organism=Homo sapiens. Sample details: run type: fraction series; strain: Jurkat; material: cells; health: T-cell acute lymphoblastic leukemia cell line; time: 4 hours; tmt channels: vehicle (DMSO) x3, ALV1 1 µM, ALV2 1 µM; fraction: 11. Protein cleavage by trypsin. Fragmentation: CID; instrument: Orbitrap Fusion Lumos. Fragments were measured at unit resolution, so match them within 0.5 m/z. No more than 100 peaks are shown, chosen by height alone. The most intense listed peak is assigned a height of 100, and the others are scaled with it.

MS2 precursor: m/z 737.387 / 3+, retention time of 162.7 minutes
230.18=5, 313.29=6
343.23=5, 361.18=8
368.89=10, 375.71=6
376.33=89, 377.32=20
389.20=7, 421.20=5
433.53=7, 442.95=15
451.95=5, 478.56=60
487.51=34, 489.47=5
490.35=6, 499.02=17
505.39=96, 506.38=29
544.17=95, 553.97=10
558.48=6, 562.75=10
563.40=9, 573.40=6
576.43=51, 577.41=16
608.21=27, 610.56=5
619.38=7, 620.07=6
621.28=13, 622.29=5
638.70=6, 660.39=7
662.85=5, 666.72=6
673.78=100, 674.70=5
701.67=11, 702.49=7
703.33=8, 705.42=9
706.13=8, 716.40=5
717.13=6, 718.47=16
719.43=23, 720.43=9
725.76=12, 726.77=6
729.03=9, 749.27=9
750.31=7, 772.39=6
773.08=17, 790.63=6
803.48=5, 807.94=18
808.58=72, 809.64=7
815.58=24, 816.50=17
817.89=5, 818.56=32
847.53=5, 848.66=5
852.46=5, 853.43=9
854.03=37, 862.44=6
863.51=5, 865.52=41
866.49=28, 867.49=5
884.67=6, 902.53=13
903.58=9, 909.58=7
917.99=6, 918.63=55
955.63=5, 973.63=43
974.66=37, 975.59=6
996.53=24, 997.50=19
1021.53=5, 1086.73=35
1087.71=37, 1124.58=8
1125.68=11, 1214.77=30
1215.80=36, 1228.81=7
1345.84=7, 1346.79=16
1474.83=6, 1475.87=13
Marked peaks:
| m/z | ion |
|---|---|
| 376.33 | y1 |
| 505.39 | y2 |
| 576.43 | y3 |
| 368.89 | y4(2+) |
| 865.52 | y5 |
| 996.53 | y6 |
| 499.02 | y6(2+) |
| 1124.58 | y7 |
| 562.75 | y7(2+) |
| 619.38 | y8(2+) |
| 343.23 | b1 |
| 573.40 | b3 |
| 815.58 | b5 |
| 902.53 | b6 |
| 973.63 | b7 |
| 487.51 | b7(2+) |
| 1086.73 | b8 |
| 544.17 | b8(2+) |
| 1214.77 | b9 |
| 608.21 | b9(2+) |
| 1345.84 | b10 |
| 673.78 | b10(2+) |
| 1474.83 | b11 |
| 853.43 | b13(2+) |
| 917.99 | b14(2+) |
| 558.48 | y3-H2O |
| 718.47 | y4-H2O |
| 719.43 | y4-NH3 |
| 847.53 | y5-H2O |
| 553.97 | y7-H2O(2+) |
| 955.63 | b7-H2O |
| 478.56 | b7-H2O(2+) |
| 729.03 | b11-H2O(2+) |
| 377.32 | y1 M+1 |
| 506.38 | y2 M+1 |
| 577.41 | y3 M+1 |
| 720.43 | y4-NH3 M+1 |
| 866.49 | y5 M+1 |
| 903.58 | b6 M+1 |
| 997.50 | y6 M+1 |
Assignment: (tmt)-LTEELSALQMEC(cam)AEK(tmt) [secure]
Elemental formula: C88[13C]8H162N20[15N]2O32S2
Intensity explained: 60%
Bond coverage: 12 of 14
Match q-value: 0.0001
Protein's organism: Homo sapiens
Order taken from the database: T2-E3, E4-L5